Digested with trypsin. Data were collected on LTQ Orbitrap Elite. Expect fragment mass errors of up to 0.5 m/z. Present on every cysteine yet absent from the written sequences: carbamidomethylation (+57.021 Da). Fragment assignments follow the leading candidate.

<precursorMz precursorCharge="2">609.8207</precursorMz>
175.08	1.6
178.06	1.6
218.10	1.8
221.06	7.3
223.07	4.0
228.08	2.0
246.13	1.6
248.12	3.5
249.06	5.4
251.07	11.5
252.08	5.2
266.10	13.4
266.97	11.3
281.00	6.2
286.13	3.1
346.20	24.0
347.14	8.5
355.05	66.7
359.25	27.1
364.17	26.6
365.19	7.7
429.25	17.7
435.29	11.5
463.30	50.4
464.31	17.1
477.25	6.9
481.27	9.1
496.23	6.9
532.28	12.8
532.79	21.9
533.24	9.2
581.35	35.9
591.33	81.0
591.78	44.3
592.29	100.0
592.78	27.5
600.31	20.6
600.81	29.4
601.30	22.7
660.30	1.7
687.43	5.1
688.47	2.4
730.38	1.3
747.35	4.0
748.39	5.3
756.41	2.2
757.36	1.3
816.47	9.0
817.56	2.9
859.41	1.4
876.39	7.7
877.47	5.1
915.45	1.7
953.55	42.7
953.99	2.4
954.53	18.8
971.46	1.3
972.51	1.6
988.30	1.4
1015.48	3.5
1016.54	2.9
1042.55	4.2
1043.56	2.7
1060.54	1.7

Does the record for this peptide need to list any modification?
No modification to report.

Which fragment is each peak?
687.43	y6
816.47	y7 +E
953.55	y8 +H
477.25	y8 2+
266.10	b2 +HQ
532.28	b4 +HE
730.38	b6 +VV
248.12	b2-H2O
249.06	b2-NH3
600.81	precursor-H2O 2+
688.47	y6 isotope
817.56	y7 isotope

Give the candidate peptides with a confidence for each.
HQHEVVNTVR (confident, 98%)

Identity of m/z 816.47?
You are looking at y7 at m/z 816.47, which corresponds to the last 7 residues (EVVNTVR), charge 1+.

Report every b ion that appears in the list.
b2, b4 and b6.

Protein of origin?
Dihydrolipoyl dehydrogenase (BAE27_09100, A0A1E7YM57), residues 96 to 105.